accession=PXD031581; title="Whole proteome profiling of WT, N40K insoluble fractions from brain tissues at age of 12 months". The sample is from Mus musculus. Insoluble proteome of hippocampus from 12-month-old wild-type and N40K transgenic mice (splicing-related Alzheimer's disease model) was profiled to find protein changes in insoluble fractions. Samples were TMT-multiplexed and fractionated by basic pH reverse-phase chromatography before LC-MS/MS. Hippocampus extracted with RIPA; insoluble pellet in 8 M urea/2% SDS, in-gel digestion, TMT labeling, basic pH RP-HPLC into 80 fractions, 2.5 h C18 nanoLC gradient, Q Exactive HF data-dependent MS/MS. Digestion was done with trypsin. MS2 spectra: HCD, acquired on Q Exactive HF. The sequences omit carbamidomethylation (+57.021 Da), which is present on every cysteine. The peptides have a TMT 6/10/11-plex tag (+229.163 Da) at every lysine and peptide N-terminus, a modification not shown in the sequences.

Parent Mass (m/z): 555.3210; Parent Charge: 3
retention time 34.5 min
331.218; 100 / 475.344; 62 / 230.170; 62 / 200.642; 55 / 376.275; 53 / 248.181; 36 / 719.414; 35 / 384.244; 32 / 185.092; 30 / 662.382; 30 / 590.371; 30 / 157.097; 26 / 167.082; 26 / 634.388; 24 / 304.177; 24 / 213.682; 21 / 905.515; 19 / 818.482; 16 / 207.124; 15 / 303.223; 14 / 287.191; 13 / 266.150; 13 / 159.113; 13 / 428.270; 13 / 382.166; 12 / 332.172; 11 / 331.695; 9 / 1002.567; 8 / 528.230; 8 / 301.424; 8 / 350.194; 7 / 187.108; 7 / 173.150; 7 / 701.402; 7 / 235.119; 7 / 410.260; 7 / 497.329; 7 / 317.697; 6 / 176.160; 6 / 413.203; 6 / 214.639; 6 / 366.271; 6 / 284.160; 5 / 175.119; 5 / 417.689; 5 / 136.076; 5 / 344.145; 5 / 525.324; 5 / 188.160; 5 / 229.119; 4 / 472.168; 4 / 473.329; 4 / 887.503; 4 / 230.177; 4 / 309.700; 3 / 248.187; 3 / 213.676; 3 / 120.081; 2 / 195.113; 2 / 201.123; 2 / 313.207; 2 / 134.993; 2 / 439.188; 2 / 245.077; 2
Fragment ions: y1 at 376.28; y2 at 475.34; y3 at 590.37; y4 at 719.41; y5 at 818.48; y6 at 905.52; y7 at 1002.57; b1 at 331.22; b2 at 428.27; b3 at 525.32; b4 at 662.38; b4(2+) at 331.70; y4-H2O at 701.40; y6-H2O at 887.50; b2-H2O at 410.26; a1 at 303.22; a3 at 497.33; a4 at 634.39; PS-CO internal at 157.10; SV-CO internal at 159.11; PS-H2O internal at 167.08; PS internal at 185.09; SV internal at 187.11; PP internal at 195.11; VE-CO internal at 201.12; PH-CO internal at 207.12; VE internal at 229.12; PH internal at 235.12; ED internal at 245.08; PSV-H2O internal at 266.15; PSV internal at 284.16; PPH internal at 332.17; VED internal at 344.15; PSVE internal at 413.20; PSVED internal at 528.23; whole tag at 230.17
Peptide candidates:
1. TPPHPSVEDVK [near certain, 99%]
Modifications: only the fixed ones
Calculated mass: 1662.9347 Da
Intensity explained: 70%
Observed mass: 1662.941 Da
Order taken from the database: none